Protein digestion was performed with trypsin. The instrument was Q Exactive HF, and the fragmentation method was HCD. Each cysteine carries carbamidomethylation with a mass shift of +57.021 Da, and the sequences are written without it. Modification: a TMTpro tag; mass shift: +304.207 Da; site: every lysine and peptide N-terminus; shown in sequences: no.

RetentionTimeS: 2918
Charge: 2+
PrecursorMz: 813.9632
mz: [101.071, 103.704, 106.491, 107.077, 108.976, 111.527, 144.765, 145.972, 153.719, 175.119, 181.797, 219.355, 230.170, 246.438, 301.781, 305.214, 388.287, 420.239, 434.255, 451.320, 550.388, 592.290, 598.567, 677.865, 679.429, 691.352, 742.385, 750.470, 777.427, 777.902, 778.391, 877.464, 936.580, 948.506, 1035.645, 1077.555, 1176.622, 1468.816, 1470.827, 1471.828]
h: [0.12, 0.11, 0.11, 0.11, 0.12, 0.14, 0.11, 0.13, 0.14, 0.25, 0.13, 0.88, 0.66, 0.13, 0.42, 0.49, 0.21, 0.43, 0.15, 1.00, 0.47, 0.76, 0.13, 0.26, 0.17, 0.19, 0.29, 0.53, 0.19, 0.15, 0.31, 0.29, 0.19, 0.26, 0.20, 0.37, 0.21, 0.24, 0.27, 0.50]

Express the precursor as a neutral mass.
Computed: 1625.912 Da. Method: (m/z − 1.00728) × 2.

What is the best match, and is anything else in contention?
- DGDVSVAEVK (confidence 0.99)

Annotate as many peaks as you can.
451.320 is y1; 592.290 is b3; 750.470 is y4; 305.214 is whole tag; 550.388 is y2; 420.239 is b1; 1077.555 is b8; 778.391 is b5; 877.464 is b6; 948.506 is b7; 1176.622 is b9; 1035.645 is y7; 936.580 is y6; 691.352 is b4; 679.429 is y3

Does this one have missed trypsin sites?
Count: 0.

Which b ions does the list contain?
b1, b3, b4, b5, b6, b7, b8 and b9.